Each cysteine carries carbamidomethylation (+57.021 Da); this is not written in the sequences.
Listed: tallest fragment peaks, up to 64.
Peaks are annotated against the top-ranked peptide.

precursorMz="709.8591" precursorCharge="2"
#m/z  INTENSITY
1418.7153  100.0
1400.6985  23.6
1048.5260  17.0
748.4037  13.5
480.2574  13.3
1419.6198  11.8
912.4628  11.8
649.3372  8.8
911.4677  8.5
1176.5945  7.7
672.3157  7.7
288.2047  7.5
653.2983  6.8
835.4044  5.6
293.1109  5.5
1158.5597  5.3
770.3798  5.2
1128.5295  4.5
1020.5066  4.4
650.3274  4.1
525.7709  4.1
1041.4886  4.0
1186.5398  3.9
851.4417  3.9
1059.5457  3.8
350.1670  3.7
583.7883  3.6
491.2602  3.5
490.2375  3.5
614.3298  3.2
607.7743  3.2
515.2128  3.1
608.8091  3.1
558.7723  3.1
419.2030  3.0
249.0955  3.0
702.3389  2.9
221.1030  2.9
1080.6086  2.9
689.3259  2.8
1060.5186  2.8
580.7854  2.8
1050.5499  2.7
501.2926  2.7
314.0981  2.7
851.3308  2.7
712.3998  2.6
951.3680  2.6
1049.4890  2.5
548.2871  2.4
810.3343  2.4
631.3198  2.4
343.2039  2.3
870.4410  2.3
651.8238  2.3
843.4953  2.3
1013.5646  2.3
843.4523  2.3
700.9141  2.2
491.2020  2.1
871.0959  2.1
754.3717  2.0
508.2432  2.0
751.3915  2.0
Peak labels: y2 (288.2047); a3 (343.2039); a4 (480.2574); b4-H2O (490.2375); b4 (508.2432); y4 (548.2871); y5-H2O (631.3198); y5 (649.3372); b5-H2O (653.2983); y6 (748.4037); b6 (770.3798); y7 (911.4677); y8 (1048.5260); y9-H2O (1158.5597); y9 (1176.5945); precursor (1418.7153)
Match: ELQHYVTMELR
Match probability: 99%
Molecular formula: C62H99N17O19S
Calculated monoisotopic mass: 1417.7024 Da
Matched intensity: 52%
Bond coverage: 7 of 10
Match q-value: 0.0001
Protein match: Serine/threonine-protein kinase mTOR (MTOR, P42345)
Taxon: Homo sapiens
Precursor neutral mass: 1417.704 Da
Order not shown by the fragments: E1-L2, M8-E9, L10-R11

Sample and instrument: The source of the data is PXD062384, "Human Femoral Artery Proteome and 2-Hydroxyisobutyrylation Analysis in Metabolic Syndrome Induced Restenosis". Origin (species): Homo sapiens. The proteins were cleaved with trypsin. Acquired on timsTOF Pro. Fragment m/z values are singly charged equivalents where a charge could be assigned, and as recorded otherwise.